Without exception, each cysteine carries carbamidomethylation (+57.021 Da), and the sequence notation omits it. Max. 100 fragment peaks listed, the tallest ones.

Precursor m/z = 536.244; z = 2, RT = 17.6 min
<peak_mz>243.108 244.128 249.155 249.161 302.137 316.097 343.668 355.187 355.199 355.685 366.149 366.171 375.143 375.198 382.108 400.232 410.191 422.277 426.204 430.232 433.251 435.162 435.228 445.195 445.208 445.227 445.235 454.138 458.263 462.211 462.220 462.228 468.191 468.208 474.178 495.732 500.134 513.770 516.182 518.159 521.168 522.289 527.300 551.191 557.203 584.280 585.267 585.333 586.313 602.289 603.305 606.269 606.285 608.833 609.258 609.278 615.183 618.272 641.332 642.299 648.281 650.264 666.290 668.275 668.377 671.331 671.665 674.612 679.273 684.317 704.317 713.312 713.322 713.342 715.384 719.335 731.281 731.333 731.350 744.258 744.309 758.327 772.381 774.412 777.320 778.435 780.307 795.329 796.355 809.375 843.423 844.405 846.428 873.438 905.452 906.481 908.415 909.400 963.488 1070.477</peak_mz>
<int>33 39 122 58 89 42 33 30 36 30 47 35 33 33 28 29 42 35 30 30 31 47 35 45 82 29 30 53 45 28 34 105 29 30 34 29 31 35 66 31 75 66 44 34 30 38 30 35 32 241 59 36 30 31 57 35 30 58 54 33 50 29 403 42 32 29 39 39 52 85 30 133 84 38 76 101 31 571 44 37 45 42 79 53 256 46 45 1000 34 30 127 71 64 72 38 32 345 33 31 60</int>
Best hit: YLEGM[Oxidation]SNNK
Est. probability: 99%
PTMs: oxidation on M5; Molecular formula: C44H70N12O17S; Matched intensity: 46%; Cleavages seen: 6 of 8; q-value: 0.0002; Precursor neutral mass: 1070.473 Da; Order not fixed by the main ion series: N7-K9
Interpreted peaks:
244.13: y2-NH3
249.16: a2
375.20: y3
445.21: b4-H2O
462.23: y4
602.29: y6-CH4SO
609.26: y5
648.28: y6-H2O
666.29: y6
679.27: b6-H2O
731.33: y7-CH4SO
777.32: y7-H2O
795.33: y7
908.42: y8

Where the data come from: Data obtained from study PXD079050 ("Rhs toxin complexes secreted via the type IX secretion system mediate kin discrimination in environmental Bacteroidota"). The sample analysed here came from Chryseobacterium nematophagum. The protease here was trypsin. These spectra were measured on timsTOF HT.